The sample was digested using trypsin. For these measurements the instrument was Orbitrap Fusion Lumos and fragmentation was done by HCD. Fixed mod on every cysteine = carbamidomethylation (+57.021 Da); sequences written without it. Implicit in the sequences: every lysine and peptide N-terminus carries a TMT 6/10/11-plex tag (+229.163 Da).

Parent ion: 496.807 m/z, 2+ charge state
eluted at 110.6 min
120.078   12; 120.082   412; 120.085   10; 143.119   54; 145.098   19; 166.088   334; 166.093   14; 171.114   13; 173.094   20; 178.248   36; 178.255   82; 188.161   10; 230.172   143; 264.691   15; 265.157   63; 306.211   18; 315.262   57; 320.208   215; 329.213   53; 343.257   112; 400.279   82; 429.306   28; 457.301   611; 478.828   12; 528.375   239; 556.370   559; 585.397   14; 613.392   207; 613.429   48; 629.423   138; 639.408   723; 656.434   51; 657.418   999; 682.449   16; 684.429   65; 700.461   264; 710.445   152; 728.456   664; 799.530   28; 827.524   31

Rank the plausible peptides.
{"LGGVTAVF": "99%"}

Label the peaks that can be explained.
657.418 (b(5)); 639.408 (b(5)-H2O); 728.456 (b(6)); 457.301 (b(3)); 556.370 (b(4)); 120.082 (imm(F)); 166.088 (y(1)); 700.461 (a(6)); 528.375 (a(4)); 710.445 (b(6)-H2O); 230.172 (intact tag); 629.423 (a(5)); 343.257 (b(1)); 400.279 (b(2)); 265.157 (y(2)); 315.262 (a(1)); 143.119 (int(AV-CO)); 827.524 (b(7)); 429.306 (a(3)); 799.530 (a(7)); 173.094 (int(TA)); 145.098 (int(TA-CO)); 171.114 (int(AV))

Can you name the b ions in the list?
b1, b2, b3, b4, b5, b6 and b7.

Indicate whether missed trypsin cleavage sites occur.
No missed sites.

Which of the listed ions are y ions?
y1 and y2.